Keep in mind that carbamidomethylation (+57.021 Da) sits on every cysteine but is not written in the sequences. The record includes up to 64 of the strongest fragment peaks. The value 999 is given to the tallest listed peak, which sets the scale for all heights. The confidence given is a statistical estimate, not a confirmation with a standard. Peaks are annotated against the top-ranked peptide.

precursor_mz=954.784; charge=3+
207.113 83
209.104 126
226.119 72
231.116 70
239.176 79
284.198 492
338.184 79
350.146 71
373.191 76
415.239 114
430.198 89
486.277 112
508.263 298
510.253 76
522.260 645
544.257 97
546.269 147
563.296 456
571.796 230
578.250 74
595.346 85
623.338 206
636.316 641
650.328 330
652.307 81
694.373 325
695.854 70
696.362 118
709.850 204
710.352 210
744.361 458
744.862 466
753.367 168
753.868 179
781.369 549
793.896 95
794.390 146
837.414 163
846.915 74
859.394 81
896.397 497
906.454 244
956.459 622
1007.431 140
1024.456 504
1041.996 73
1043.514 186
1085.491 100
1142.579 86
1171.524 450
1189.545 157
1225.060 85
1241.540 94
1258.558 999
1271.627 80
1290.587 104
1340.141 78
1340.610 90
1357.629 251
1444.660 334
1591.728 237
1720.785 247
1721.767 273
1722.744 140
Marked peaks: 338.184 y2; 563.296 y4; 650.328 y5; 781.369 y6; 896.397 y7; 1024.456 y8; 1171.524 y9; 1258.558 y10; 1357.629 y11; 1444.660 y12; 1591.728 y13; 1720.785 y14; 284.198 b3; 415.239 b4; 486.277 b5; 623.338 b6; 694.373 b7; 906.454 b9; 1043.514 b10; 522.260 b10++; 1142.579 b11; 571.796 b11++; 1271.627 b12; 636.316 b12++; 709.850 b13++; 753.367 b14++; 546.269 y4-NH3; 1007.431 y8-NH3; 1241.540 y10-NH3; 1340.610 y11-NH3; 744.361 b14-H2O++; 793.896 b15-H2O++; 837.414 b16-H2O++; 209.104 internal AH; 226.119 internal PQ; 231.116 internal VM; 350.146 internal PDH; 710.352 b13++ M+1; 744.862 b14-H2O++ M+1; 753.868 b14++ M+1; 794.390 b15-H2O++ M+1
Suggested sequence: AIVMAHAPDHVEFSVSFQDMSPQYR (0.99)
Calculated mass: 2861.3265 Da
Observed mass: 2861.330 Da

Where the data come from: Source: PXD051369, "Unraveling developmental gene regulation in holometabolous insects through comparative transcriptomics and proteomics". organism=Bombyx mori. Sample details: material: whole animal; time: pupa, day 3 post-pupation; stage: pupa. For digestion, trypsin was used. Acquisition: HCD on Orbitrap Exploris 480.